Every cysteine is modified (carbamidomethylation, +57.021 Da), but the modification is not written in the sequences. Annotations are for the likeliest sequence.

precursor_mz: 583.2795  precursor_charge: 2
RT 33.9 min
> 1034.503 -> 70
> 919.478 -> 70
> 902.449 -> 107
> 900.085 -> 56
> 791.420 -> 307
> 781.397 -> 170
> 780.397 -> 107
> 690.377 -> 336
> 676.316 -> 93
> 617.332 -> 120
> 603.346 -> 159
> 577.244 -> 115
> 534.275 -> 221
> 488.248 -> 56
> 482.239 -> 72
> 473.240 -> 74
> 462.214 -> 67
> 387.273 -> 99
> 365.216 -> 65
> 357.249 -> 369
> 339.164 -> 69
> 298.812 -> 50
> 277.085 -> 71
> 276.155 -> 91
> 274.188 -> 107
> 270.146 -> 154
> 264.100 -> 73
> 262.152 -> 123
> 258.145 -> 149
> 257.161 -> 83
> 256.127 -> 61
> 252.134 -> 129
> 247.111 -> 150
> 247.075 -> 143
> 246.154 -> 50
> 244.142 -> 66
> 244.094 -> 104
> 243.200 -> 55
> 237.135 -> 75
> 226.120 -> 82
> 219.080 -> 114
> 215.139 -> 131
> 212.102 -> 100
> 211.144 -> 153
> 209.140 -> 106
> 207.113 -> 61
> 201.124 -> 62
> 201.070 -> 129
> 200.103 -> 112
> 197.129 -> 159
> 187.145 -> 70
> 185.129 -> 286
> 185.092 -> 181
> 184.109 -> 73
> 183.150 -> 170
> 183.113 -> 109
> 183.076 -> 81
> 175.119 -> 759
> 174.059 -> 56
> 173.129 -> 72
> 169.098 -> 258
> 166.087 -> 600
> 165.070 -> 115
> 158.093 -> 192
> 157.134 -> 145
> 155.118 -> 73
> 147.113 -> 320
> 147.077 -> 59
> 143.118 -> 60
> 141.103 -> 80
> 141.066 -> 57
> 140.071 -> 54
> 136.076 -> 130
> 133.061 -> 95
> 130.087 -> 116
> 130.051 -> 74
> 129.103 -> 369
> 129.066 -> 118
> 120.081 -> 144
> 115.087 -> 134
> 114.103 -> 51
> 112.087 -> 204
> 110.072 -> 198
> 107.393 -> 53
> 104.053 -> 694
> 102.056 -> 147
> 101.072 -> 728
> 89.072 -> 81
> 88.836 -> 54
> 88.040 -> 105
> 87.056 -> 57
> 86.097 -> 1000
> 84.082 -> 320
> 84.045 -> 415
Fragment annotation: y1 +R at 175.119, y2 +V at 274.188, y3 +I at 387.273, y5 +SE at 603.346, y6 +S at 690.377, y7 +T at 791.420, y8 +Q at 919.478, y9 +D at 1034.503, b2 +MD at 247.075, y1-NH3 at 158.093, y2-NH3 at 257.161, y8-NH3 at 902.449, a2 at 219.080, E-H2O immonium at 84.045, L/I immonium at 86.097, D immonium at 88.040, Q immonium at 101.072, E immonium at 102.056, M immonium at 104.053, R-NH3 immonium at 112.087
Peptide call: MDQTSSEIVR
Posterior probability: 0.90
Close rivals: none in contention
Mods: none
Mass error: -0.0 ppm
Backbone bonds with an ion: 8 of 9
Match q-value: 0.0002
Neutral mass: 1164.544 Da

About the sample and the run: Sampled organism(s): Homo sapiens. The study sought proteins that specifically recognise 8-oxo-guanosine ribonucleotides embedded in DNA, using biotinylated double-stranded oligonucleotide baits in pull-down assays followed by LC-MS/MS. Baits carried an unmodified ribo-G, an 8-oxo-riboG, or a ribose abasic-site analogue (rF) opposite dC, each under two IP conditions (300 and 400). Sample conditions: treatment: bait: dsDNA with 8-oxo-riboG. Protease: trypsin. Instrument: Q Exactive; fragmentation: HCD.